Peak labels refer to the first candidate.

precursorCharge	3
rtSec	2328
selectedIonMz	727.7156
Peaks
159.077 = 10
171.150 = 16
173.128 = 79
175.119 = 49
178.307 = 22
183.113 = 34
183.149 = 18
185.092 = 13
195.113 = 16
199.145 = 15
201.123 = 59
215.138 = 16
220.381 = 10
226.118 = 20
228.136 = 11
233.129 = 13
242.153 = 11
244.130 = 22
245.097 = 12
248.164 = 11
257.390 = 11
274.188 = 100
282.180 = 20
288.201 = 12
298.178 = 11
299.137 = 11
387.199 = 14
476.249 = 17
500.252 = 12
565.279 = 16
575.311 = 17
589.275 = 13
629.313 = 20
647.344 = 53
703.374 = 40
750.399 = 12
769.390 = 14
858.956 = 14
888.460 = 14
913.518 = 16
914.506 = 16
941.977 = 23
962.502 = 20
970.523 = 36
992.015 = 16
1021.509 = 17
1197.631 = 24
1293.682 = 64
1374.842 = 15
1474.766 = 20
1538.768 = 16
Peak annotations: y1 +R = 175.119, y2 +V = 274.188, y3^2 +D = 195.113, y4 +S = 476.249, y5 +V = 575.311, y6 +Q = 703.374, y8 +PI = 913.518, y9 +G = 970.523, y12 +PPE = 1293.682, y12^2 = 647.344, y14^2 +PM(ox) = 769.390, b2 +VT = 201.123, b8 = 888.460, b2-18 = 183.113, b3-18 = 282.180, a2 = 173.128, int QV = 228.136, int DK = 244.130, int PM(ox) = 245.097
What it could be:
  VTVTDKPM(ox)PPEGPIQVSDVR 99%
Modified residues: oxidation on M8
Molecular formula: C94H157N25O32S
Calculated mass: 2180.1147 Da
Error: +4.7 ppm
Matched intensity: 58%
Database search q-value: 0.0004
Neutral mass: 2180.125 Da
Residues the ladder does not order: V1-T2, V3-K6, P7-M8, P9-E11, P13-I14

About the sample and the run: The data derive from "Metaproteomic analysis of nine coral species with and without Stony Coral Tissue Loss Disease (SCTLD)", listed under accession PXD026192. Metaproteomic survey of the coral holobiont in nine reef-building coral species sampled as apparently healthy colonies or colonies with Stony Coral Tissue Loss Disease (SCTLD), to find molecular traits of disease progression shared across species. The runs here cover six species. Coral skeleton with tissue was lysed in 5% SDS by brushing and tip sonication, then reduced (DTT), alkylated (CAA) and trypsin-digested on micro S-traps; label-free bottom-up LC-MS/MS on an Orbitrap Fusion Lumos. Proteins were subjected to digestion with trypsin. Recorded on Orbitrap Fusion Lumos.